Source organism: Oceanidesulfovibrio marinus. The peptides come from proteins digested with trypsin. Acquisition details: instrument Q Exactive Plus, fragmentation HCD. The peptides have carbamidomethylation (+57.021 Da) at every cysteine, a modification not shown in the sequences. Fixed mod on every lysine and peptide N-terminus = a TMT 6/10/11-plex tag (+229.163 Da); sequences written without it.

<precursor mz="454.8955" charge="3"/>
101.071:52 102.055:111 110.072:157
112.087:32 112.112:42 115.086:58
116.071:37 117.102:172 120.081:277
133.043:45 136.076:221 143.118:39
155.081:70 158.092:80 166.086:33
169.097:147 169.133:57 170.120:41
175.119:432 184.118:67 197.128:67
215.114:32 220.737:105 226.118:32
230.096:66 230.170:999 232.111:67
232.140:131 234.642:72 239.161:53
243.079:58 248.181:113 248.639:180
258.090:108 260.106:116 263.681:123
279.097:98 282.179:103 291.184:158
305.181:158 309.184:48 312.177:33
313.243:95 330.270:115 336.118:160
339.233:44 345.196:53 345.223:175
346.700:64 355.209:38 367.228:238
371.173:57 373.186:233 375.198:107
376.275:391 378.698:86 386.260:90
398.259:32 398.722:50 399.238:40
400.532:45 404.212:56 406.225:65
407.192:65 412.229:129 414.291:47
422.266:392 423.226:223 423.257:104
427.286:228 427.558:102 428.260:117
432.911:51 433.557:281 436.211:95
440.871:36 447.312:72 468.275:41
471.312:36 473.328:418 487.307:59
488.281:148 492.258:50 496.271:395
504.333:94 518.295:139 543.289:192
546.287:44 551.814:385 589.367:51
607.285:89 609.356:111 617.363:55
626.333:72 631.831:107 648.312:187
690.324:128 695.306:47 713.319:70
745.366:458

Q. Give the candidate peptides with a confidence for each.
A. HELM[Oxidation]DM[Oxidation]LGR
Estimated probability: 99%
Not ruled out: none

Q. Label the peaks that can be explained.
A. 175.119 [y1] | 232.140 [y2] | 345.223 [y3] | 492.258 [y4] | 607.285 [y5] | 367.228 [b1] | 184.118 [b1^2+] | 496.271 [b2] | 248.639 [b2^2+] | 609.356 [b3] | 305.181 [b3^2+] | 378.698 [b4^2+] | 436.211 [b5^2+] | 158.092 [y1-NH3] | 215.114 [y2-NH3] | 428.260 [y4-CH4SO] | 543.289 [y5-CH4SO] | 690.324 [y6-CH4SO] | 339.233 [a1] | 468.275 [a2] | 102.055 [E immonium] | 110.072 [H immonium] | 112.087 [R-NH3 immonium] | 230.170 [tag ion]